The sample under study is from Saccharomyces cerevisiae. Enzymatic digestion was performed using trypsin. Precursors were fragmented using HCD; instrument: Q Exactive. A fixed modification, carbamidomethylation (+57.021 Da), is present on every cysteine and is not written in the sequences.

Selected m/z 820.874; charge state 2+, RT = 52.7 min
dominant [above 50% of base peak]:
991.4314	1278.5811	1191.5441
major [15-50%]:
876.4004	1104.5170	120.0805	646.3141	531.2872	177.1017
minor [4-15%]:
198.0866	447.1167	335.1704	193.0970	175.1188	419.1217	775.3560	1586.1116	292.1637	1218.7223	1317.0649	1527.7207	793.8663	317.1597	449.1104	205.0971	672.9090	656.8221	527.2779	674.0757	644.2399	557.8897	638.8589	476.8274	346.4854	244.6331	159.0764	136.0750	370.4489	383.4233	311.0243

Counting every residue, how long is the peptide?
It has 15 residues.

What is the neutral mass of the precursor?
The value is 1639.733 Da, the product of (m/z − 1.00728) and 2.

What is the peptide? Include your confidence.
GTGFSSIDTEDENLR, very high

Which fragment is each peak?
[(120.0805, "F immonium"), (159.0764, "b2"), (175.1188, "y1"), (177.1017, "int. GF-CO"), (198.0866, "b3-H2O"), (205.0971, "int. GF"), (531.2872, "y4"), (646.3141, "y5"), (775.3560, "y6"), (876.4004, "y7"), (991.4314, "y8"), (1104.5170, "y9"), (1191.5441, "y10"), (1278.5811, "y11")]

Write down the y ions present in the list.
y1, y4, y5, y6, y7, y8, y9, y10 and y11.

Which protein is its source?
Dolichyl-phosphate-mannose--protein mannosyltransferase 6 (PMT6, P42934), residues 6 to 20.

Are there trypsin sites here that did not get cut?
No missed sites.